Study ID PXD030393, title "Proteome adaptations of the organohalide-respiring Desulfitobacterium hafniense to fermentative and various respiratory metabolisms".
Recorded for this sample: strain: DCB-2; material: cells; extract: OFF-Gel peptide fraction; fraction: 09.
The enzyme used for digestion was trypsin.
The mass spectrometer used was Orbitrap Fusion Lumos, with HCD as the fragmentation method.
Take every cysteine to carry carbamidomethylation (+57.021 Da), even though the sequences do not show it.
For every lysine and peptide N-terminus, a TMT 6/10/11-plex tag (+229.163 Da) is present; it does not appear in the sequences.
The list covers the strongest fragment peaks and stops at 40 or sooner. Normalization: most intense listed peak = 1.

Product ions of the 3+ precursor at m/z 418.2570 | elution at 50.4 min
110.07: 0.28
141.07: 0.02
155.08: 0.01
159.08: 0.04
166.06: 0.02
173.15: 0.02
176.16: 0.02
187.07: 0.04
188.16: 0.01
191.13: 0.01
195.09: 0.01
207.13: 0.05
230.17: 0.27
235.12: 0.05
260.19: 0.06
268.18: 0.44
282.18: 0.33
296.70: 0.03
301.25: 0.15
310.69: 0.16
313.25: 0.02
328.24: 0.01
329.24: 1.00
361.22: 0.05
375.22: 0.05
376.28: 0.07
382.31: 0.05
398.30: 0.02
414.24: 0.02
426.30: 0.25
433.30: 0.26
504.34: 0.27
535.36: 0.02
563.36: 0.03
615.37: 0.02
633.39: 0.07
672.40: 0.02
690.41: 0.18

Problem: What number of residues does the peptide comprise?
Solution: Length: 8 residues.

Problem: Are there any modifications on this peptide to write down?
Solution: Nope.

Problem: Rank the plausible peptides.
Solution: {"VPHGEAGK": "99%"}

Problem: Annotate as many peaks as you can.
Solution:
110.07,imm. H
159.08,internal GE-CO
187.07,internal GE
195.09,internal HG
207.13,internal PH-CO
230.17,whole tag
235.12,internal PH
282.18,b(3) 2+
301.25,a(1)
310.69,b(4) 2+
329.24,b(1)
375.22,b(5) 2+
376.28,y(1)
398.30,a(2)
414.24,y(6) 2+
426.30,b(2)
433.30,y(2)
504.34,y(3)
535.36,a(3)
563.36,b(3)
615.37,y(4)-H2O
633.39,y(4)
672.40,y(5)-H2O
690.41,y(5)

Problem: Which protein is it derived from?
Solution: DNA-directed RNA polymerase subunit beta (rpoB, B8G1V8), residues 781 to 788.